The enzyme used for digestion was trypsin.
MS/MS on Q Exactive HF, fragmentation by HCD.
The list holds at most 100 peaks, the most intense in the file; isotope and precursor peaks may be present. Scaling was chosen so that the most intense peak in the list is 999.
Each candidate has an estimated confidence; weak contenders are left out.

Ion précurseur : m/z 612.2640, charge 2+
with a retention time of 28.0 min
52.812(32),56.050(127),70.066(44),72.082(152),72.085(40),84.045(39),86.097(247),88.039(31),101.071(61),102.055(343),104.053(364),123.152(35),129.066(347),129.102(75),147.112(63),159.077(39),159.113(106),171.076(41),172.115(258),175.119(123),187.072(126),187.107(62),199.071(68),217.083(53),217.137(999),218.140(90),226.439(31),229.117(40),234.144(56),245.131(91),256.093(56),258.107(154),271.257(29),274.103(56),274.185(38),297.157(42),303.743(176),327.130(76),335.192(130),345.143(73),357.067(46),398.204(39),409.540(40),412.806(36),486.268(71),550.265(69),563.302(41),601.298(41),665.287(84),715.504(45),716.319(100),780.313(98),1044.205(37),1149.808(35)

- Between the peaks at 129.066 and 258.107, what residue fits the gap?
  Measured gap 129.041 versus residue mass 129.043: a match to glutamate (E).

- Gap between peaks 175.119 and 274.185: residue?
  Gap: 99.066 | Match: valine (V) | Residue mass: 99.068

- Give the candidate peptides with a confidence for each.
  - AGESVDDEM(ox)VR [confident]

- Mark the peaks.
  72.082 (imm V), 84.045 (imm E-H2O), 88.039 (imm D), 101.071 (a2), 102.055 (imm E), 104.053 (imm M), 129.066 (b2), 175.119 (y1), 256.093 (GES-H2O internal), 258.107 (b3), 274.103 (GES internal), 274.185 (y2), 327.130 (b4-H2O), 345.143 (b4), 486.268 (y4-CH4SO), 550.265 (y4), 665.287 (y5), 716.319 (y6-CH4SO), 780.313 (y6)

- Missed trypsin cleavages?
  Missed cleavages: none.

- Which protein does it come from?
  Aminopeptidase (R53137_KAKDMLNK_01322, A0ABM9MZI2), residues 629 to 639 (other genes whose proteins hold it: 1).

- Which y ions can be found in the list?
  y1, y2, y4, y5 and y6.